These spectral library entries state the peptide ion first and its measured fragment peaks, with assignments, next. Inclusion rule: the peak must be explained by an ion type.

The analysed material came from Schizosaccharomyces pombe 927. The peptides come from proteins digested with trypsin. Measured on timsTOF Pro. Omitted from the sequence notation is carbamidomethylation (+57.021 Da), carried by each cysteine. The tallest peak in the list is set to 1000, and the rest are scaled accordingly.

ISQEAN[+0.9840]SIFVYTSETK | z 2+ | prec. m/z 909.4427
216.095; 101 = internal-SQ
311.169; 218 = b3-H2O
345.141; 134 = internal-SQE
352.147; 79 = internal-YTS
416.177; 326 = internal-SQEA
458.228; 478 = b4
464.241; 150 = y4
512.232; 133 = b5-NH3
565.285; 338 = y5
627.265; 113 = b6-NH3
713.318; 138 = b7-H2O
728.346; 1000 = y6
745.352; 103 = y13++
827.407; 281 = y7
844.404; 284 = b8
852.900; 88 = y15++
900.927; 109 = precursor-NH3++
974.484; 141 = y8
1087.569; 394 = y9
1174.591; 90 = y10
1289.622; 308 = y11
1360.649; 190 = y12
1599.756; 514 = y14-H2O
1617.759; 249 = y14
1817.876; 895 = precursor
ID confidence: 0.99

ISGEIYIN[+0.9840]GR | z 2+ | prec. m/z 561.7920
232.139; 112 = y2
258.144; 31 = b3
274.103; 209 = internal-SGE
330.137; 141 = y3-NH3
347.166; 412 = y3
359.190; 84 = a4
369.174; 54 = b4-H2O
387.186; 125 = b4
460.251; 412 = y4
623.314; 905 = y5
663.333; 45 = b6
736.397; 692 = y6
922.461; 686 = y8
991.484; 84 = y9-H2O
1009.496; 1000 = y9
ID confidence: 0.99